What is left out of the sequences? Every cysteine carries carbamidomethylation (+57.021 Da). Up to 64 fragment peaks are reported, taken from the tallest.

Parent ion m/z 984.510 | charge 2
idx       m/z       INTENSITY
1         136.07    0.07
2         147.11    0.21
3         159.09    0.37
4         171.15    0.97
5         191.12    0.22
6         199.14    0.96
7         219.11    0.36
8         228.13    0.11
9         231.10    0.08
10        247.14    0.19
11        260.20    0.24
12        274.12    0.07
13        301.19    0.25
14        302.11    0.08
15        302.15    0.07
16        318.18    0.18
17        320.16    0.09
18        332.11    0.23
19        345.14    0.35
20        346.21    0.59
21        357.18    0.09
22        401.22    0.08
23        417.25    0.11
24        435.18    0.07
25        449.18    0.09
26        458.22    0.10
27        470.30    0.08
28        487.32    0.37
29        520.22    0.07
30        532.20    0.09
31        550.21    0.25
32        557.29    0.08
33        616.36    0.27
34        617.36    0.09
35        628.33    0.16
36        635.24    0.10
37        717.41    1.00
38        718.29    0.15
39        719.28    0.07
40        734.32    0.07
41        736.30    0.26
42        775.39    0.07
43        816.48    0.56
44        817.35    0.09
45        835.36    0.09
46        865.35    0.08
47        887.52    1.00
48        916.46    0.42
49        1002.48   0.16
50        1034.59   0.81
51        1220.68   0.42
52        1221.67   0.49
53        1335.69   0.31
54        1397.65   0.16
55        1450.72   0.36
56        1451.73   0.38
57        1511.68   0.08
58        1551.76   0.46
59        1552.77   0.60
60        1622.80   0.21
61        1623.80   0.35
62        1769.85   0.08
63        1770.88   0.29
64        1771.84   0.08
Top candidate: VVFATDDWFAVTENLLK (99%)
Matched intensity: 77%
Cleavages seen: 14 of 16
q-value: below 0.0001
Measured neutral mass: 1967.005 Da
Order taken from the database: N14-L15
Annotation: 887.52 is y8, 717.41 is y6, 171.15 is a2, 199.14 is b2, 1034.59 is y9, 1552.77 is y13 iso1, 346.21 is b3, 816.48 is y7, 1551.76 is y13, 1220.68 is y10, 1451.73 is y12 iso1, 159.09 is Imm-W, 487.32 is y4, 1450.72 is y12, 219.11 is int FA, 345.14 is int TEN, 1623.80 is y14 iso1, 1335.69 is y11, 616.36 is y5, 260.20 is y2, 332.11 is int TDD, 191.12 is int FA-CO, 1622.80 is y14, 147.11 is y1, 247.14 is int VF, 318.18 is int VFA, 417.25 is b4, 228.13 is int NL, 458.22 is int TENL, 449.18 is int DWF, 357.18 is int ENL, 320.16 is int FAT, 231.10 is int TE, 470.30 is y4-NH3, 302.11 is int DW, 520.22 is int DWFA, 435.18 is int FATD, 302.15 is int FAT-H2O, 274.12 is int DW-CO

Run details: Origin (species): Mytilus edulis. Conditions of this sample: material: digestive gland mitochondria; extract: phosphoprotein enrichment; treatment: normoxic control. The protein sample was treated with trypsin for digestion. Acquired on Q Exactive.